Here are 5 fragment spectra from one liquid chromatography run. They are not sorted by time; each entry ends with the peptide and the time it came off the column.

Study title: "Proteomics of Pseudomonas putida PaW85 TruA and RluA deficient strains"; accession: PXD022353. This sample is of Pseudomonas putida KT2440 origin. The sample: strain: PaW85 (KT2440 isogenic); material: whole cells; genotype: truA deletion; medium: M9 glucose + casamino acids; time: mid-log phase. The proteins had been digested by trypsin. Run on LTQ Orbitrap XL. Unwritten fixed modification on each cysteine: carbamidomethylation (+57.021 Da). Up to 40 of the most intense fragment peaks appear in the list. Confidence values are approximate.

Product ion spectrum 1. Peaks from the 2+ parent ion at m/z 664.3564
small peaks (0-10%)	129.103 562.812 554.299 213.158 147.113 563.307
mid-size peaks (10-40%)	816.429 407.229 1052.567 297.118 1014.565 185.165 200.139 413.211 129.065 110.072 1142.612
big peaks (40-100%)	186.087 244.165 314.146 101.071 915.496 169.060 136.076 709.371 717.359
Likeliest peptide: GQQVVVYFYPK
Conf.: almost certain
Could also be: none
Matched peaks: 101.071 immonium Q; 129.103 y1-H2O; 136.076 immonium Y; 147.113 y1; 169.060 b2-NH3; 186.087 b2; 244.165 y2; 297.118 b3-NH3; 314.146 b3; 407.229 y3; 413.211 b4; 554.299 y4; 563.307 y9-NH3²⁺; 717.359 y5; 816.429 y6; 915.496 y7; 1014.565 y8
Recorded at 147.4 min

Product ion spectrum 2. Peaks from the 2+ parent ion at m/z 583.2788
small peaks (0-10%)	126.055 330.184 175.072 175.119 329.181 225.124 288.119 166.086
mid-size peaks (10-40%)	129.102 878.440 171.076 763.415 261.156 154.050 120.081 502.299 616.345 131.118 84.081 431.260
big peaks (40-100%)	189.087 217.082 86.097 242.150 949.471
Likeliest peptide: SEADFNAGLNK
Conf.: almost certain
Could also be: none
Matched peaks: 84.081 immonium K-NH3; 86.097 immonium L/I; 120.081 immonium F; 129.102 y1-H2O; 189.087 a2; 217.082 b2; 242.150 AGL internal; 261.156 y2; 288.119 b3; 431.260 y4; 502.299 y5; 616.345 y6; 763.415 y7; 878.440 y8; 949.471 y9
Recorded at 75.2 min

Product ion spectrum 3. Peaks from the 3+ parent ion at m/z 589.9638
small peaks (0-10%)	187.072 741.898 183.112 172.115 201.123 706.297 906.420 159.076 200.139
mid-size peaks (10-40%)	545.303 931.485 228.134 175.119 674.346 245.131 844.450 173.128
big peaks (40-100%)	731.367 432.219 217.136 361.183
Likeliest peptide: MLFGMGSLSLGELAGER
Conf.: almost certain
Could also be: none
Matched peaks: 159.076 GE-CO internal; 173.128 SL-CO internal; 175.119 y1; 183.112 SL-H2O internal; 187.072 GE internal; 201.123 SL internal; 217.136 a2; 245.131 b2; 361.183 y3; 432.219 y4; 545.303 y5; 674.346 y6; 731.367 y7; 844.450 y8; 906.420 b9-H2O; 931.485 y9
Recorded at 231.3 min

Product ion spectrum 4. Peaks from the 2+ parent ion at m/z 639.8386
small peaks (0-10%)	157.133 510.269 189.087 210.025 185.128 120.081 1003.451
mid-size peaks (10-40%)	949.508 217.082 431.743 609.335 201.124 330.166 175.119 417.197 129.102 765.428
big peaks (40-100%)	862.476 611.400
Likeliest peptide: TDISPGVVAYTR
Conf.: almost certain
Could also be: none
Matched peaks: 175.119 y1; 189.087 a2; 201.124 IS internal; 217.082 b2; 330.166 b3; 417.197 b4; 431.743 y8²⁺; 510.269 y4; 609.335 y5; 765.428 y7; 862.476 y8; 949.508 y9
Recorded at 106.7 min

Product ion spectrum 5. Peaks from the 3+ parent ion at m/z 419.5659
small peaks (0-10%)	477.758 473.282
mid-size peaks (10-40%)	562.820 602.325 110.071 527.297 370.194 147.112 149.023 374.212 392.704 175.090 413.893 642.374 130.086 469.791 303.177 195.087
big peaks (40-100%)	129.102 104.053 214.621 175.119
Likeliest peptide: RRDVQEVAQR
Conf.: almost certain
Could also be: none
Matched peaks: 175.119 y1; 214.621 b3²⁺; 303.177 y2; 374.212 y3; 392.704 b6²⁺; 413.893 precursor-NH3³⁺; 473.282 y4; 477.758 b8²⁺; 602.325 y5
Recorded at 29.5 min